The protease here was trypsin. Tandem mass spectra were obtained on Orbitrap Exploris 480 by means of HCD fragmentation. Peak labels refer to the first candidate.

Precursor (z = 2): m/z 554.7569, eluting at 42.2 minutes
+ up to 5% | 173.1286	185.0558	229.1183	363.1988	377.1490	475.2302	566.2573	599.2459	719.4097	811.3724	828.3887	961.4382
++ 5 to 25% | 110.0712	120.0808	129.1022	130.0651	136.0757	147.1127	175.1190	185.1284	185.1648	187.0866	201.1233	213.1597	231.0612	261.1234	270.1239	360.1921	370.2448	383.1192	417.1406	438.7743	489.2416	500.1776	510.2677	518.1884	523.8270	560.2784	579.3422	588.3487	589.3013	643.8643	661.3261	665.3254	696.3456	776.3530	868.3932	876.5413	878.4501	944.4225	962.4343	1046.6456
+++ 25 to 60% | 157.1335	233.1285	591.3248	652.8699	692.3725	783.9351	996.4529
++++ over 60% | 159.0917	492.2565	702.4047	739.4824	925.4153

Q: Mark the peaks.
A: 175.1190 y1 +R | 492.2565 y4 +PYG | 591.3248 y5 +V | 692.3725 y6 +T | 878.4501 y7 +W | 231.0612 b2 +DD | 417.1406 b3 +W | 518.1884 b4 +T | 475.2302 y4-NH3 | 500.1776 b4-H2O | 599.2459 b5-H2O | 360.1921 int. VPY | 136.0757 imm. Y | 159.0917 imm. W

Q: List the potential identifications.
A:
  DDWTVPYGR	0.99
Likely also present: LVTM[Oxidation]QIWDTAGQER [z=3] - 213.1597 b2 | 489.2416 y4 | 560.2784 y5 | 589.3013 b5 | 661.3261 y6 | 776.3530 y7 | 962.4343 y8